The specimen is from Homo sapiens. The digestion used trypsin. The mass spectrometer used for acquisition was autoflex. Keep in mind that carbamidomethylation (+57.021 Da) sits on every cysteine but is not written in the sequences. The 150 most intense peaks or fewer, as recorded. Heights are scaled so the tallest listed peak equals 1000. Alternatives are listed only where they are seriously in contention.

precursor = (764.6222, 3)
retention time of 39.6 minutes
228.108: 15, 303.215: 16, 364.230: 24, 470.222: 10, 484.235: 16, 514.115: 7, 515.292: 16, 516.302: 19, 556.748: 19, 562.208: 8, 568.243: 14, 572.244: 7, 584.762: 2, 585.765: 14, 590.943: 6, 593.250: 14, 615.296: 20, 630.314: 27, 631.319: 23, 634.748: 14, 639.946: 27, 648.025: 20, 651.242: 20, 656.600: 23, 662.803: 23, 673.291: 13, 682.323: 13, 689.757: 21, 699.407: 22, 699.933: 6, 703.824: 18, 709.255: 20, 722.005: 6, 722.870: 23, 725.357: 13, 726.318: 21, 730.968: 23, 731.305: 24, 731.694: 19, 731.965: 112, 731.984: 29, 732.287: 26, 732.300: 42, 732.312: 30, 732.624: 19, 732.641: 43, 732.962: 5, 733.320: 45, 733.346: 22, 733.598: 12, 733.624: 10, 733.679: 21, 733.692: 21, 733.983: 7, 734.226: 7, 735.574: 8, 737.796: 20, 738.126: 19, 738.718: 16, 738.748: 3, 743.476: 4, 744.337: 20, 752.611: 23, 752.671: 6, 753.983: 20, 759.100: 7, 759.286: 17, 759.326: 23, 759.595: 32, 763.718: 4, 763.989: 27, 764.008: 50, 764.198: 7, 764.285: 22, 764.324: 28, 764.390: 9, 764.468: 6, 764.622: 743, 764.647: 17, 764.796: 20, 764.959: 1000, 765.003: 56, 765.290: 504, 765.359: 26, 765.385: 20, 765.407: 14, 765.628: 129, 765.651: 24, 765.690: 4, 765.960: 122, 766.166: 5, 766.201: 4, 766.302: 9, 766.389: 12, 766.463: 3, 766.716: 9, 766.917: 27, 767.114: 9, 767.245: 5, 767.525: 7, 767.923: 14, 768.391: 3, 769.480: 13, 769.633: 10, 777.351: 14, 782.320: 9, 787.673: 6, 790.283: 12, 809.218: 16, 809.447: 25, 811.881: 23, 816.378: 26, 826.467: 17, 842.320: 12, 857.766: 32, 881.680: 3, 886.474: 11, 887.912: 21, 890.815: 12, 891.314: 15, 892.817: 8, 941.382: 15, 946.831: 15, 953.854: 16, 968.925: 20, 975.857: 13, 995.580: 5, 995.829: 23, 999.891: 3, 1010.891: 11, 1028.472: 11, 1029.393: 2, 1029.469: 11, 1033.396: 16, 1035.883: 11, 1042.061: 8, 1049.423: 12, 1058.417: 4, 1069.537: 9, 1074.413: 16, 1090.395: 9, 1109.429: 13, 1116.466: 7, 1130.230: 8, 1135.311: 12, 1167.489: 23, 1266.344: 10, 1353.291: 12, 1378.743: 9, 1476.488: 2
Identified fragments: 303.215 -> y(2), 515.292 -> y(4), 630.314 -> y(5), 816.378 -> y(7), 890.815 -> y(15)^2+, 975.857 -> y(17)^2+, 1033.396 -> y(18)^2+, 1476.488 -> b(13), 738.748 -> b(13)^2+, 689.757 -> b(13)-H3PO4^2+, 731.965 -> parent-H3PO4^3+, 764.622 -> parent^3+, 631.319 -> y(5) 13C, 732.300 -> parent-H3PO4^3+ 13C, 732.641 -> parent-H3PO4^3+ 13C2, 764.959 -> parent^3+ 13C, 765.290 -> parent^3+ 13C2, 891.314 -> y(15)^2+ 13C
Call: PEDAVHEDS(ph)GDEDGEDPDKR - tentative, 60%